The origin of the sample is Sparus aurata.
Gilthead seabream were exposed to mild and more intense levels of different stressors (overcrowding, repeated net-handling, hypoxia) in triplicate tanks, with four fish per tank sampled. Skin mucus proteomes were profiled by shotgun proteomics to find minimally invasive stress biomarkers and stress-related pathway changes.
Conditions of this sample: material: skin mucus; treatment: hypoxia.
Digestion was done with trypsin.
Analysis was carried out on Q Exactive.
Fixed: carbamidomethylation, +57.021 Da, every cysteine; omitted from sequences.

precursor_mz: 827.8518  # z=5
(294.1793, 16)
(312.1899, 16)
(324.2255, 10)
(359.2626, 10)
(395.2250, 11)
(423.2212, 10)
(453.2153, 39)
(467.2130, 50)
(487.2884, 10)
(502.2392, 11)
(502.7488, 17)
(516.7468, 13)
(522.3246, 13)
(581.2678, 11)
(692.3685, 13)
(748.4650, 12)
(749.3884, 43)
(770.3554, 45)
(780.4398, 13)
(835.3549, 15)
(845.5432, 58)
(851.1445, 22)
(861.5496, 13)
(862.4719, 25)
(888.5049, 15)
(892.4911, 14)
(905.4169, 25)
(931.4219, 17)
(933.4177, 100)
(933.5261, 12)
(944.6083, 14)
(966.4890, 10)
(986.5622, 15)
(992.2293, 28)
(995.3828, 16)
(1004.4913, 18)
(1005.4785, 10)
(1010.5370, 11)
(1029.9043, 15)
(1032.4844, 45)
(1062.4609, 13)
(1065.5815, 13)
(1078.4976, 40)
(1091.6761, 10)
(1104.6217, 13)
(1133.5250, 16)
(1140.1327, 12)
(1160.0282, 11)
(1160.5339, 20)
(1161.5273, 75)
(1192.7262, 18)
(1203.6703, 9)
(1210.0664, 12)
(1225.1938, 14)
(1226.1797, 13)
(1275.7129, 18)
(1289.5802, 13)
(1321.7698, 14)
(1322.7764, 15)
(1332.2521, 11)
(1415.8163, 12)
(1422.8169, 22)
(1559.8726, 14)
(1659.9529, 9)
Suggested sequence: VMDRPGNYVEPTIITGLAHDALIVHTETFVPILYVLK
Conf.: firm
Formula: C192H304N46O53S; Calculated monoisotopic mass: 4134.2228 Da; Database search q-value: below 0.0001; Source protein: aldehyde dehydrogenase (NAD(+)) (ALDH7A1, A0A671URL5); Residues: 329-365; Neutral mass: 4134.223 Da; Residues the ladder does not order: V1-R4, P5-N7, P11-I13, G16-L17, H19-V24, P31-L33, V35-K37
Peak identities: 294.18 [PTI-H2O internal], 312.19 [PTI internal], 324.23 [PIL internal], 359.26 [y3], 467.21 [b8++], 487.29 [PILY internal], 502.24 [b4], 516.75 [b9++], 522.32 [y4], 581.27 [b10++], 770.36 [b7], 780.44 [y13++], 845.54 [y7], 888.50 [y24+++], 905.42 [a8], 933.42 [b8], 944.61 [y8], 992.23 [y27+++], 1004.49 [a9], 1032.48 [b9], 1091.68 [y9], 1104.62 [y19++], 1133.53 [a10], 1140.13 [y20++], 1161.53 [b10], 1192.73 [y10], 1225.19 [y22++], 1275.71 [y23++], 1321.77 [y11], 1322.78 [y11 isotope], 1332.25 [y24++], 1422.82 [y12], 1559.87 [y13]